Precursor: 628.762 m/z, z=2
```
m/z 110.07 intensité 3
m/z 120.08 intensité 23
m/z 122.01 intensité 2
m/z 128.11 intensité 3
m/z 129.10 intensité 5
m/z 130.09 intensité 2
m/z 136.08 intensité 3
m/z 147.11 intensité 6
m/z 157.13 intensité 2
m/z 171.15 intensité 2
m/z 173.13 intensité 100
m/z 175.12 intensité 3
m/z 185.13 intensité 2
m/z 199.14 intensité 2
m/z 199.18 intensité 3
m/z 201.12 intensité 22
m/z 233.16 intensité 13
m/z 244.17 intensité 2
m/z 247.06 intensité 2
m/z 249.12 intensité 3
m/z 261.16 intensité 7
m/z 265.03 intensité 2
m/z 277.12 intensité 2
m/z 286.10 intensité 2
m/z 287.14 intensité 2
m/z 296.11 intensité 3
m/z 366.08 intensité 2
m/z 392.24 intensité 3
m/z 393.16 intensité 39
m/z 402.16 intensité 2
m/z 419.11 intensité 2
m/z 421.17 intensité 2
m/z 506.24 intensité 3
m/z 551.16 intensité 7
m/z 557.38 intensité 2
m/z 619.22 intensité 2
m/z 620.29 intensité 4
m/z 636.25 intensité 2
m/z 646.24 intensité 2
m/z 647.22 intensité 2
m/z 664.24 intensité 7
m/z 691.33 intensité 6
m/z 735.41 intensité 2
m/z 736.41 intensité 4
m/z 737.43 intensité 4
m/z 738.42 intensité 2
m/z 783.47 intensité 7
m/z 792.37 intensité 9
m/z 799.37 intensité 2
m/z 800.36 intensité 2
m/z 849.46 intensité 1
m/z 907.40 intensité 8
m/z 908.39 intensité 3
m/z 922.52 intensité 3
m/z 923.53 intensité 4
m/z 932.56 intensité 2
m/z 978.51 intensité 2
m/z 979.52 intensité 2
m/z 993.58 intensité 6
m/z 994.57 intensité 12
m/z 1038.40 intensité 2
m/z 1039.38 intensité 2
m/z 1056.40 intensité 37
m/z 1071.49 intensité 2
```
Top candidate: SIC[+45.9877]DTANIPC[+45.9877]K (confidence 0.99)
Mods: methylthio (MMTS) blocking on C3 and methylthio (MMTS) blocking on C10
Elemental formula: C49H85N13O17S4
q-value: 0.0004
Species: Rattus norvegicus
Order not fixed by the main ion series: S1-I2
Marked peaks:
```
m/z 110.07 intensité 3 "?"
m/z 120.08 intensité 23 "?"
m/z 122.01 intensité 2 "?"
m/z 128.11 intensité 3 "?"
m/z 129.10 intensité 5 "y1-H2O"
m/z 130.09 intensité 2 "y1-NH3"
m/z 136.08 intensité 3 "?"
m/z 147.11 intensité 6 "y1"
m/z 157.13 intensité 2 "?"
m/z 171.15 intensité 2 "?"
m/z 173.13 intensité 100 "a2"
m/z 175.12 intensité 3 "?"
m/z 185.13 intensité 2 "?"
m/z 199.14 intensité 2 "?"
m/z 199.18 intensité 3 "?"
m/z 201.12 intensité 22 "b2"
m/z 233.16 intensité 13 "?"
m/z 244.17 intensité 2 "?"
m/z 247.06 intensité 2 "internal PC[+45.9877]"
m/z 249.12 intensité 3 "?"
m/z 261.16 intensité 7 "?"
m/z 265.03 intensité 2 "internal C[+45.9877]D"
m/z 277.12 intensité 2 "?"
m/z 286.10 intensité 2 "?"
m/z 287.14 intensité 2 "internal TAN"
m/z 296.11 intensité 3 "y2"
m/z 366.08 intensité 2 "internal C[+45.9877]DT"
m/z 392.24 intensité 3 "?"
m/z 393.16 intensité 39 "y3"
m/z 402.16 intensité 2 "internal DTAN"
m/z 419.11 intensité 2 "?"
m/z 421.17 intensité 2 "?"
m/z 506.24 intensité 3 "y4"
m/z 551.16 intensité 7 "?"
m/z 557.38 intensité 2 "?"
m/z 619.22 intensité 2 "b6-H2O"
m/z 620.29 intensité 4 "y5"
m/z 636.25 intensité 2 "?"
m/z 646.24 intensité 2 "?"
m/z 647.22 intensité 2 "?"
m/z 664.24 intensité 7 "?"
m/z 691.33 intensité 6 "y6"
m/z 735.41 intensité 2 "?"
m/z 736.41 intensité 4 "?"
m/z 737.43 intensité 4 "?"
m/z 738.42 intensité 2 "?"
m/z 783.47 intensité 7 "?"
m/z 792.37 intensité 9 "y7"
m/z 799.37 intensité 2 "?"
m/z 800.36 intensité 2 "?"
m/z 849.46 intensité 1 "?"
m/z 907.40 intensité 8 "y8"
m/z 908.39 intensité 3 "?"
m/z 922.52 intensité 3 "?"
m/z 923.53 intensité 4 "?"
m/z 932.56 intensité 2 "?"
m/z 978.51 intensité 2 "?"
m/z 979.52 intensité 2 "?"
m/z 993.58 intensité 6 "?"
m/z 994.57 intensité 12 "?"
m/z 1038.40 intensité 2 "y9-H2O"
m/z 1039.38 intensité 2 "?"
m/z 1056.40 intensité 37 "y9"
m/z 1071.49 intensité 2 "?"
```

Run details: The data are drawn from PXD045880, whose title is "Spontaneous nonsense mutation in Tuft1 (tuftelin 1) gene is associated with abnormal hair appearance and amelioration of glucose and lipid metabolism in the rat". The specimen is from Rattus norvegicus. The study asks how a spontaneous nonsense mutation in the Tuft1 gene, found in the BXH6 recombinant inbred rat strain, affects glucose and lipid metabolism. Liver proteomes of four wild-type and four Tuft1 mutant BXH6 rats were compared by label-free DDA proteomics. Sample details: strain: BXH6 recombinant inbred; material: liver; genotype: wild type. Enzyme: trypsin. The fragmentation method was HCD, and the measurements were made on Orbitrap Exploris 480.